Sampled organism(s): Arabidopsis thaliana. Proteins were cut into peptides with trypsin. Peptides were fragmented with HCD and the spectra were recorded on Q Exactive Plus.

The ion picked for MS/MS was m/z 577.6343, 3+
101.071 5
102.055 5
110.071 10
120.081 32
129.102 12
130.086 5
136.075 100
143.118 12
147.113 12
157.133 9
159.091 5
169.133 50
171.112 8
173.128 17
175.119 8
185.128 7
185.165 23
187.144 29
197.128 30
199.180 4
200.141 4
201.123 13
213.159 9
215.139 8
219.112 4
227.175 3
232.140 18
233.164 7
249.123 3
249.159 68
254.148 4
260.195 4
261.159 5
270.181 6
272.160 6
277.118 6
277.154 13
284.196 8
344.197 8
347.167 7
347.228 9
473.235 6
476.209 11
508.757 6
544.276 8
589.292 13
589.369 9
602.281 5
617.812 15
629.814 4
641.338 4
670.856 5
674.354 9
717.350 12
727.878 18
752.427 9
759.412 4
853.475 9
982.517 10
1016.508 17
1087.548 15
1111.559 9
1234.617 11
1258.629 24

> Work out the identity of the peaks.
ion	m/z
immonium Y	136.08
a2	249.16
internal PV-CO	169.13
immonium F	120.08
internal PV	197.13
y9	1258.63
y11(2+)	727.88
internal SL-CO	173.13
internal SL	201.12
b2	277.15
y1-H2O	129.10
y1	147.11
y7	982.52
y8	1111.56
y6	853.48
y5	752.43
y3	347.23
y4	589.37
internal PVF	344.20
internal PVFE	473.24
internal FE	277.12
immonium E	102.06
internal PVFEE	602.28
y1-NH3	130.09
y9(2+)	629.81
y2	260.20
internal FE-CO	249.12

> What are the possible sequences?
YLPVFEETYK(gg)SLK, fairly confident

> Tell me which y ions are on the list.
y1, y2, y3, y4, y5, y6, y7, y8, y9 and y11.